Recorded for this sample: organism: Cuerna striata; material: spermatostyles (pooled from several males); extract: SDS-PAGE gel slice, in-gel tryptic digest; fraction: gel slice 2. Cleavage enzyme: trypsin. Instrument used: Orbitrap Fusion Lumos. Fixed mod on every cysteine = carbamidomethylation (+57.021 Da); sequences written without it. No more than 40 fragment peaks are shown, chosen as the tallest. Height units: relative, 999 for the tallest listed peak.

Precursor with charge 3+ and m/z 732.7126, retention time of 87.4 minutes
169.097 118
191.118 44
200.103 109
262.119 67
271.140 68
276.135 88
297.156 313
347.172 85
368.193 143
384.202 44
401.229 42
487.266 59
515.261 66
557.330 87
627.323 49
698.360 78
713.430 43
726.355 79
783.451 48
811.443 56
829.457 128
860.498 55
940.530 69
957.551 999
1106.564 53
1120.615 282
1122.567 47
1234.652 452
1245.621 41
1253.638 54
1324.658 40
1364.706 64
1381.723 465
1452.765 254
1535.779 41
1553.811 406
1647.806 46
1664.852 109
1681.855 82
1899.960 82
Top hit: PAQAFQTAFNYPFRPEALK
Match confidence: 99%
Mods: none
Formula: C104H150N26O27
Calculated monoisotopic mass: 2195.1164 Da
Mass error: -0.2 ppm
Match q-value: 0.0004
Precursor neutral mass: 2195.116 Da
Residues the ladder does not order: P1-A2, P15-K19
Peaks accounted for: 557.330 -> y5; 713.430 -> y6; 860.498 -> y7; 957.551 -> y8; 1120.615 -> y9; 1234.652 -> y10; 1381.723 -> y11; 1452.765 -> y12; 1553.811 -> y13; 1681.855 -> y14; 1899.960 -> y16; 169.097 -> b2; 297.156 -> b3; 368.193 -> b4; 515.261 -> b5; 940.530 -> y8-NH3; 1364.706 -> y11-NH3; 1664.852 -> y14-NH3; 726.355 -> b7-H2O; 487.266 -> a5; 200.103 -> int(AQ); 262.119 -> int(FN); 271.140 -> int(AQA); 276.135 -> int(FQ); 347.172 -> int(QAF); 401.229 -> int(PFR); 627.323 -> int(PFRPE); 698.360 -> int(PFRPEA)